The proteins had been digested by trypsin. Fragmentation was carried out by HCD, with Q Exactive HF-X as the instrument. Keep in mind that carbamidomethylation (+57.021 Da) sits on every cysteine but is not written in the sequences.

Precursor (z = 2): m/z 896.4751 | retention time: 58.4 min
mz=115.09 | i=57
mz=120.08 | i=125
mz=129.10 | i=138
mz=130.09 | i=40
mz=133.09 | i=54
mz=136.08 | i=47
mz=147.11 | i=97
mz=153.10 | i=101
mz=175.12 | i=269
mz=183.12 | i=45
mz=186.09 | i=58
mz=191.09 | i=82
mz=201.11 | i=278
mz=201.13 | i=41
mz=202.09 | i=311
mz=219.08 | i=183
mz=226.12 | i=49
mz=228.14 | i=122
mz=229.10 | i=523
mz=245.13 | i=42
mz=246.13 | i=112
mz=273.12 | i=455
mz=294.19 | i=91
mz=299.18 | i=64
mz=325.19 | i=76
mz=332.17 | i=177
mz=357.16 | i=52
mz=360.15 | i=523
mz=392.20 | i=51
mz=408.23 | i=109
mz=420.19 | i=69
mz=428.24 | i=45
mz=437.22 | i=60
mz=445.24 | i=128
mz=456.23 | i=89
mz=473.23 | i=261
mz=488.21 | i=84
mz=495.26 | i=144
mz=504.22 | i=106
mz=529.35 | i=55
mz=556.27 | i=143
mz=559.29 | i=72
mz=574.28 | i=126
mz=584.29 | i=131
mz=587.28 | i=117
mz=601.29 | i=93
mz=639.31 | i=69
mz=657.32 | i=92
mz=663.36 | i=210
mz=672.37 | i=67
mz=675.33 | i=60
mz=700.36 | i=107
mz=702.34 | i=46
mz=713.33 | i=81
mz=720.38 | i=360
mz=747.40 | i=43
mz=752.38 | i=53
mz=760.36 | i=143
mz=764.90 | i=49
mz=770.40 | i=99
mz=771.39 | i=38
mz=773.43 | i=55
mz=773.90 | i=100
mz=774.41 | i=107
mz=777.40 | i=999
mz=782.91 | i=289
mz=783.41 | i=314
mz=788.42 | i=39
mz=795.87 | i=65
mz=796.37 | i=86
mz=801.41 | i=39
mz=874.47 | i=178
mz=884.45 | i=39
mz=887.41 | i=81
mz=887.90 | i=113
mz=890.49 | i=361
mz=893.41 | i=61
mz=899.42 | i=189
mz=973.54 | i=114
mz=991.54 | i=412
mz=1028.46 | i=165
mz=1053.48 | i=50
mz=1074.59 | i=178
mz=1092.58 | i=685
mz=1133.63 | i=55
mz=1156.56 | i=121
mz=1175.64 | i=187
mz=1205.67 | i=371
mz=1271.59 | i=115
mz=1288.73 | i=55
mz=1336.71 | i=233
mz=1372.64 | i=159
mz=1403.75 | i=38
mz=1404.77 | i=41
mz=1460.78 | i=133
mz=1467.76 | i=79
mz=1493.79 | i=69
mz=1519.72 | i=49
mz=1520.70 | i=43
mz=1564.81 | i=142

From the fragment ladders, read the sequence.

From precursor m/z 896.4751 and charge 2+, the neutral mass comes to 1790.936 Da.

y series, C-terminal residue first, counted from water plus a proton (19.018):
y1 147.11: +128.09 = K
y2 294.19: +147.08 = F
y3 408.23: +114.04 = N
y4 495.26: +87.03 = S
y6 663.36: +168.10 = a mass that would fit A + P
y7 720.38: +57.02 = G
y8 777.40: +57.02 = G
y9 890.49: +113.09 = L/I
y10 991.54: +101.05 = T
y11 1092.58: +101.04 = T
y12 1205.67: +113.09 = L/I
y13 1336.71: +131.04 = M
y14 1467.76: +131.05 = M
y15 1564.81: +97.05 = P
Delta (MH+ - last y): 227.13 = a mass that would fit A + R, or L/I + N, or Q + V

The b ions, taken from the N-terminus, build up from a proton (1.007):
b ion 228.14: +227.13 = a mass that would fit A + R, or L/I + N, or Q + V
b ion 325.19: +97.05 = P
b ion 456.23: +131.04 = M
b ion 587.28: +131.05 = M
b ion 700.36: +113.08 = L/I
b ion 801.41: +101.05 = T

From these steps alone: <gap 227.13>PMMLTTLGG<gap 168.10>SNFK. Each L may be isoleucine.

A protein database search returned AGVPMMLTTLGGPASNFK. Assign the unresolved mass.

227.13 Da is AGV, whose residues add up to 227.127.
168.10 Da is PA, whose residues add up to 168.090.
Whole peptide: calculated 1790.906 Da, measured 1790.936.

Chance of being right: 99%
Fragment matches:
- imm F, 120.08
- y1-H2O, 129.10
- y1-NH3, 130.09
- y1, 147.11
- internal GPA, 226.12
- b3, 228.14
- internal ASN, 273.12
- y2, 294.19
- b4, 325.19
- internal PMM, 360.15
- y3, 408.23
- internal ASNF, 420.19
- a5, 428.24
- b5, 456.23
- internal PMML, 473.23
- y4, 495.26
- internal PMMLT, 574.28
- b6, 587.28
- y6, 663.36
- a7, 672.37
- internal PMMLTT, 675.33
- b7, 700.36
- y7, 720.38
- y15-H2O²⁺, 773.90
- y15-H2O²⁺ iso1, 774.41
- y8, 777.40
- y15²⁺, 782.91
- b8-H2O, 783.41
- b8, 801.41
- b9-H2O, 884.45
- y9, 890.49
- y10, 991.54
- y11, 1092.58
- y12, 1205.67
- y13, 1336.71
- y14, 1467.76
- y15, 1564.81
Likely co-fragmented peptide: M[Oxidation]ALGDLTTVTEDLQIR/2 at m/z 896.47, with y1 175.12, b2 219.08, b3 332.17, b5 504.22, y4 529.35, y6 773.43, y7 874.47, y8 973.54, y9 1074.59, y10 1175.64, y11 1288.73, y12 1403.75, y13 1460.78